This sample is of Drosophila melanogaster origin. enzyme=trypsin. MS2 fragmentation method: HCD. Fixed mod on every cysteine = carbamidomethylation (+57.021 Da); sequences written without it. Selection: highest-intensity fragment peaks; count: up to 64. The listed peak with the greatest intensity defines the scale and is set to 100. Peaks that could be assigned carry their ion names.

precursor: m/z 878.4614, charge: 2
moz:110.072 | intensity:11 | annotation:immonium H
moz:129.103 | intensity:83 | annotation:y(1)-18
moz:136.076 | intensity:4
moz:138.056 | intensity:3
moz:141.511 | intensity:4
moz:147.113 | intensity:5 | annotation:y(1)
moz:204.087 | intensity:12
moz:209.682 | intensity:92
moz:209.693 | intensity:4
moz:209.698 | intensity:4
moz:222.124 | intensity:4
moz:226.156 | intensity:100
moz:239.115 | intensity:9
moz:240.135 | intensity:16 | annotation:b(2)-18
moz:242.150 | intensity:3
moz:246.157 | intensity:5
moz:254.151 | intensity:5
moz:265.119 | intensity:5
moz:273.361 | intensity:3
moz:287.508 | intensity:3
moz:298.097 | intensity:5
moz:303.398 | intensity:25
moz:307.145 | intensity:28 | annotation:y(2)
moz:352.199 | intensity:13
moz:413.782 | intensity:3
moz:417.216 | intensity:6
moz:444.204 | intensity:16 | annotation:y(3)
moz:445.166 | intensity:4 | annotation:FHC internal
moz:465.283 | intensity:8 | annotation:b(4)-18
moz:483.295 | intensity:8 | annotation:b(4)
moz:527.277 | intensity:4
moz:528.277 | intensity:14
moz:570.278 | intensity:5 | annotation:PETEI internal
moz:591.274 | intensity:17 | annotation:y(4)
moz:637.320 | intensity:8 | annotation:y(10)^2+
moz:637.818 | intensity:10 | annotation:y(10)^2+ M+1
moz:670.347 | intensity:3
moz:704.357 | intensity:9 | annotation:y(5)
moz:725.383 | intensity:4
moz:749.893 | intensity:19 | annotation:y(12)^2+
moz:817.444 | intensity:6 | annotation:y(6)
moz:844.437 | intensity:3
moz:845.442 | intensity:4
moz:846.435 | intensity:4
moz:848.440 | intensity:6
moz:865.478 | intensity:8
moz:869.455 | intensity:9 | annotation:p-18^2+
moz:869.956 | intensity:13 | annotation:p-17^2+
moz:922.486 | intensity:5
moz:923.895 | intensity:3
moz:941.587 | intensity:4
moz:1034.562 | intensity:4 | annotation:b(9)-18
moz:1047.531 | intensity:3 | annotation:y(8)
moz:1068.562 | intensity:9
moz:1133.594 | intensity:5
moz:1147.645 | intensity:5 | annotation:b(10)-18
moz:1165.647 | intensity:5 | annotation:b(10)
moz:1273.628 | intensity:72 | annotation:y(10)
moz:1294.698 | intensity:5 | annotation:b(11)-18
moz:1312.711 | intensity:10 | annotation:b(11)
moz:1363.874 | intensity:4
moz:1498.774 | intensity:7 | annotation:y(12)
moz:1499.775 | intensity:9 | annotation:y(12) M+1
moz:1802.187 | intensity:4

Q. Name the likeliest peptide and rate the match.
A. EKPKPETEIIFHCK, 99%

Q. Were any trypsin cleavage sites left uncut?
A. Missed cleavages: none.

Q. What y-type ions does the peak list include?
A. y1, y2, y3, y4, y5, y6, y8, y10 and y12.

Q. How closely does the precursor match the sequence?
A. A theoretical m/z of 878.4585 puts the error at +3.2 ppm.

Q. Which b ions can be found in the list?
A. b4, b10 and b11.